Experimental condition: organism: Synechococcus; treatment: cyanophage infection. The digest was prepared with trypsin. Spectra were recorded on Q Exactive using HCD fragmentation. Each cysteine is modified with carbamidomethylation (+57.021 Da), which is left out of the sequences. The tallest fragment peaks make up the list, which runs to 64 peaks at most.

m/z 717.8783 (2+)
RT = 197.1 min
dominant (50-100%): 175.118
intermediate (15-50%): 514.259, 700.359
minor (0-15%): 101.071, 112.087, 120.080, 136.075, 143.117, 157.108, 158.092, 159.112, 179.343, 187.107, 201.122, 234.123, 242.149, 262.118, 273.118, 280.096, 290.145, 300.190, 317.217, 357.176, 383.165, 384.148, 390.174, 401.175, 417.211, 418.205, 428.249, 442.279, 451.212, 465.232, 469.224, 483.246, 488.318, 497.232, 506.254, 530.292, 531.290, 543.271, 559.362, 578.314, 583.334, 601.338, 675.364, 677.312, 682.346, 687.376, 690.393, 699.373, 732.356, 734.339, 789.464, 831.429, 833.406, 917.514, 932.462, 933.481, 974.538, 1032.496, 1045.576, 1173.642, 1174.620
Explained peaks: 101.071 (imm. Q), 112.087 (imm. R-NH3), 120.080 (imm. F), 157.108 (y1-H2O), 158.092 (y1-NH3), 175.118 (y1), 201.122 (int(SL)), 234.123 (a2), 262.118 (b2), 390.174 (b3), 488.318 (y4), 559.362 (y5), 578.314 (y11-H2O++), 690.393 (y6), 789.464 (y7), 917.514 (y8), 974.538 (y9), 1045.576 (y10), 1173.642 (y11)
Best candidate: NFQAGQVMASLIR [very strong]
Calculated monoisotopic mass: 1433.7449 Da
Precursor mass error: -2.0 ppm
Matched intensity: 47%
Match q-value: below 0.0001
Precursor neutral mass: 1433.742 Da